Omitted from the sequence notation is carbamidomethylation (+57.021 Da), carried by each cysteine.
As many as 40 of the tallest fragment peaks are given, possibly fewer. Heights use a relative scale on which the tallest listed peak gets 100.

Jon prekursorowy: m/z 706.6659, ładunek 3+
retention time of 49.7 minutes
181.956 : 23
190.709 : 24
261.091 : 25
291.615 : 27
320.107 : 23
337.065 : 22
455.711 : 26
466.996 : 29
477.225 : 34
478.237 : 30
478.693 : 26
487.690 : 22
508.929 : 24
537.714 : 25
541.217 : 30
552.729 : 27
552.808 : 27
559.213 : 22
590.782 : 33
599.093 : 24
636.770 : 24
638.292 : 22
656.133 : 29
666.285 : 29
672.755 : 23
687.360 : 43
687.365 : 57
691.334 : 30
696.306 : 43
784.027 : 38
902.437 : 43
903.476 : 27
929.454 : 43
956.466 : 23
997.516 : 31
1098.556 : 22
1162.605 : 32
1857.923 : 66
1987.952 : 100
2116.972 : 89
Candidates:
#1 MEGLECHVFIGGTPLSQDK: 0.60
Observed mass: 2116.976 Da
Peak annotations:
- y4, 477.225
- y6, 687.365
- y11, 1162.605
- y17, 1857.923
- y17(2+), 929.454
- b2, 261.091
- b8(2+), 478.693
- y10-H2O, 997.516

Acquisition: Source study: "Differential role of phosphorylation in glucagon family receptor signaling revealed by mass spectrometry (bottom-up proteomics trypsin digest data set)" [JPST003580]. The sample originates from Homo sapiens. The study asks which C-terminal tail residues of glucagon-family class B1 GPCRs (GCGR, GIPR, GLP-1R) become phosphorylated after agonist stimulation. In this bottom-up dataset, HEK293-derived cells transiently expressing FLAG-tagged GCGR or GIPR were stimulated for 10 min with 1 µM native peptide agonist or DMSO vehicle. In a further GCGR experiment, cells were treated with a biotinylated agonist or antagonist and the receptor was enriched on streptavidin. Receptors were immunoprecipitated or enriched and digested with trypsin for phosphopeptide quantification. Conditions of this sample: strain: FreeStyle 293-F; material: cells; treatment: vehicle (DMSO); time: 10 min. Proteins were subjected to digestion with trypsin.